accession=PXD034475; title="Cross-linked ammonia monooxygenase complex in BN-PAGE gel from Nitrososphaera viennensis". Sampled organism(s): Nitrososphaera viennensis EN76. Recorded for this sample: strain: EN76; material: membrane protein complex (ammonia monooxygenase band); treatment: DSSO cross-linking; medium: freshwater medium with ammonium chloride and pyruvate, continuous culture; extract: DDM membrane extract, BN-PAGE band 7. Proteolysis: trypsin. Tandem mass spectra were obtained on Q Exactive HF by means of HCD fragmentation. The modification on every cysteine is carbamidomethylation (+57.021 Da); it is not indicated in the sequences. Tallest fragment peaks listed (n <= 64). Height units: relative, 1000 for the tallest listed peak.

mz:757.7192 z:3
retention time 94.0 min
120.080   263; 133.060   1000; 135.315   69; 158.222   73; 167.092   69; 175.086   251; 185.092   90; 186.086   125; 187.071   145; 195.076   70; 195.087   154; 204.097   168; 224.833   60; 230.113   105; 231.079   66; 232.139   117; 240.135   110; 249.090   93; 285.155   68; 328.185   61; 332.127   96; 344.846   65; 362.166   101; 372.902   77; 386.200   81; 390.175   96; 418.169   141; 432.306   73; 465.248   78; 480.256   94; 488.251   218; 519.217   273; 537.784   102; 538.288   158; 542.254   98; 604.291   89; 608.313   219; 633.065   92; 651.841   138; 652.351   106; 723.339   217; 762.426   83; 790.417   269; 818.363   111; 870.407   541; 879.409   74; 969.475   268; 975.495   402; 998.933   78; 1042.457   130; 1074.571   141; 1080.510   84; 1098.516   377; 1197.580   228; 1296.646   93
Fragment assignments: 120.080 F immonium, 167.092 a2, 186.086 int. GQ, 195.087 b2, 230.113 int. GAT, 232.139 y2, 285.155 int. VGQ, 328.185 int. VVE, 480.256 y4, 488.251 b11++, 537.784 b12++, 608.313 y5, 651.841 b14++, 723.339 y6, 762.426 a9, 790.417 b9, 870.407 y7, 969.475 y8, 975.495 b11, 1074.571 b12, 1080.510 y9-H2O, 1098.516 y9, 1197.580 y10, 1296.646 y11
Proposed peptide: GHPIGATGVGQVVEVFDQFTGR [secure, 99%]
Precursor mass error: -3.8 ppm
Protein: Acetoacetyl-CoA thiolase (NVIE_020330, A0A060HM92)
Order taken from the database: G1-H2, P3-V9, G10-Q11, F19-T20, G21-R22